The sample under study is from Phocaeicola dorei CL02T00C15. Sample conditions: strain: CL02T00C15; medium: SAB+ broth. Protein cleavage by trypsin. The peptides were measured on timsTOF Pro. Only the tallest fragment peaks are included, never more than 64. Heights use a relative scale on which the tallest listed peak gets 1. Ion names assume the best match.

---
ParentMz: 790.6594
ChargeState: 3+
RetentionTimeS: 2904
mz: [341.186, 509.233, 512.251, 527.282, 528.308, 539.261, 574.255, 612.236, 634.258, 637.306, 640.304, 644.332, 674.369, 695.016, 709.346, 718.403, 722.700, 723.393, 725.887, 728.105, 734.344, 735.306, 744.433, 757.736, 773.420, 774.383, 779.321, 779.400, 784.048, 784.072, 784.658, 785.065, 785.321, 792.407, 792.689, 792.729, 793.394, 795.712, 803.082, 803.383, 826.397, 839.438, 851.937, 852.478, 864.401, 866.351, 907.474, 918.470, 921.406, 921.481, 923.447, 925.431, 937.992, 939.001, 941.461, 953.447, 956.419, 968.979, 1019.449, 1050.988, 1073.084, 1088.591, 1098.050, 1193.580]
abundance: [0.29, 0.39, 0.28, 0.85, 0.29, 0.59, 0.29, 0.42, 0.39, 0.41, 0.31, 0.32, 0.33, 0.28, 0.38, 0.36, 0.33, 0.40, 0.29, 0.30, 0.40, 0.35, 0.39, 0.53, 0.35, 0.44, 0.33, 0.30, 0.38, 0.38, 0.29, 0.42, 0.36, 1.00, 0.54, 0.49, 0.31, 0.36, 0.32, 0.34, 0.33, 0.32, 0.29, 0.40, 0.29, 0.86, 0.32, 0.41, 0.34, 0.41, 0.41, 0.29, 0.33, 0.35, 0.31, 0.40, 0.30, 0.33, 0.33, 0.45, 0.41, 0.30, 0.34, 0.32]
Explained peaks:
539.261	y4
574.255	y9 2+
612.236	b11 2+
634.258	b5
735.306	b6
784.658	precursor-H2O 3+
866.351	b7
Ranked matches:
1. AHDYFTMGGQDMNEAYNMFK (0.90)
PTMs: none | Bond coverage: 5 of 19 | Precursor neutral mass: 2368.956 Da | Order taken from the database: A1-F5, G8-D11, M12-Y16, N17-K20